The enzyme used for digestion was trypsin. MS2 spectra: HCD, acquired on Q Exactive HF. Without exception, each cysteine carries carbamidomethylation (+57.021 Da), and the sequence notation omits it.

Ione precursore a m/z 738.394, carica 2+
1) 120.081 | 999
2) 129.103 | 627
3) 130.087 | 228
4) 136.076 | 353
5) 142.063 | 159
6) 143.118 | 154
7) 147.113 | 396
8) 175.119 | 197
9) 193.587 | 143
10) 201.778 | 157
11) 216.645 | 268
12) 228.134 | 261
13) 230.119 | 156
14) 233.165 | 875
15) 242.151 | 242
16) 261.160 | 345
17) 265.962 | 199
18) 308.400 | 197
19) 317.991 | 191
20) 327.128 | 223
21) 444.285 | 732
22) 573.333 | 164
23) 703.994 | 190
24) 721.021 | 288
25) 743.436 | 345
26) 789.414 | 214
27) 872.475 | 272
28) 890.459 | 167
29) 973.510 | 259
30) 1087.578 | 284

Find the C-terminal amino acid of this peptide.
Lysine, written K.

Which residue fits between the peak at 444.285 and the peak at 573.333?
gap=129.048; residue=glutamate (E); residue mass=129.043

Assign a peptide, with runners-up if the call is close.
#1 FLQNTEGIEPTVK (99%)

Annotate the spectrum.
147.113  y1 +K
444.285  y4 +PTV
573.333  y5 +E
743.436  y7 +GI
872.475  y8 +E
973.510  y9 +T
1087.578  y10 +N
261.160  b2 +FL
129.103  y1-H2O
130.087  y1-NH3
233.165  a2
242.151  int LQ
120.081  immonium F

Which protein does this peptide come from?
Dynein axonemal heavy chain 9 (DNAH9, Q9NYC9), residues 2996 to 3008.

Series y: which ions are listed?
y1, y4, y5, y7, y8, y9 and y10.

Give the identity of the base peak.
For m/z 120.081, the assignment is immonium F: the immonium ion of phenylalanine.